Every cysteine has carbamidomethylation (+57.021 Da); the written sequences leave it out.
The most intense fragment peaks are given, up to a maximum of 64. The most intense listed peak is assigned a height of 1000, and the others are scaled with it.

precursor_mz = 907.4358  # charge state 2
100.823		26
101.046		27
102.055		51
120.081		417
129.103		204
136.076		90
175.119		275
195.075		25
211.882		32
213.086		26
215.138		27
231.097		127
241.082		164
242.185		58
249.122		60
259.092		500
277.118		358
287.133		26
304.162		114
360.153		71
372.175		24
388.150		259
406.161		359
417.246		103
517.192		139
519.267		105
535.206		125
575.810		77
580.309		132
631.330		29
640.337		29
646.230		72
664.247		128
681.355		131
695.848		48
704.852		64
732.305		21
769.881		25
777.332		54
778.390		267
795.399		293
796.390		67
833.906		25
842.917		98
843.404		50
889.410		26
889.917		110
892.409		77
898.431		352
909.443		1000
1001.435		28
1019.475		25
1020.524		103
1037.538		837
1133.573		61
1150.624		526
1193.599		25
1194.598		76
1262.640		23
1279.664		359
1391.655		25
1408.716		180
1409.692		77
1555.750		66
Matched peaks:
- y7, 909.443
- y8, 1037.538
- y9, 1150.624
- b2, 259.092
- F immonium, 120.081
- b3, 406.161
- y10, 1279.664
- int(EF), 277.118
- p-H2O++, 898.431
- y6, 795.399
- y1, 175.119
- y12++, 778.390
- b3-H2O, 388.150
- y11, 1408.716
- b2-H2O, 241.082
- b4-H2O, 517.192
- y4, 580.309
- y5, 681.355
- b5, 664.247
- a2, 231.097
- b4, 535.206
- y2, 304.162
- y8++, 519.267
- y3, 417.246
- y13++, 842.917
- Y immonium, 136.076
- y7-NH3, 892.409
- y9++, 575.810
- b5-H2O, 646.230
- y11++, 704.852
- int(EF-CO), 249.122
- int(LK), 242.185
- b6, 777.332
- a1, 102.055
- y11-H2O++, 695.848
- y10-H2O++, 631.330
- y10++, 640.337
- y2-NH3, 287.133
- y12-NH3++, 769.881
- b8, 1019.475
- y13-H2O++, 833.906
- int(EEL), 372.175
- y10-NH3, 1262.640
Peptide candidates:
#1 EEFEELKNNTYIER	confident, 99%
Modified residues: none | Formula: C79H120N20O29 | Calculated monoisotopic mass: 1812.8530 Da | Precursor error: +2.2 ppm | Explained intensity: 87% | Bond coverage: 13 of 13 | Source protein: Uncharacterized protein (CD630_08070, Q18A06) | Location: 19-32 | Protein's organism: Clostridioides difficile | Neutral mass: 1812.857 Da | Order taken from the database: none

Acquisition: organism=Clostridioides difficile 630. Recorded for this sample: strain: 630; material: spores; extract: total spore proteins, urea 8 M. Cleavage enzyme: trypsin. Instrument: Q Exactive HF, HCD.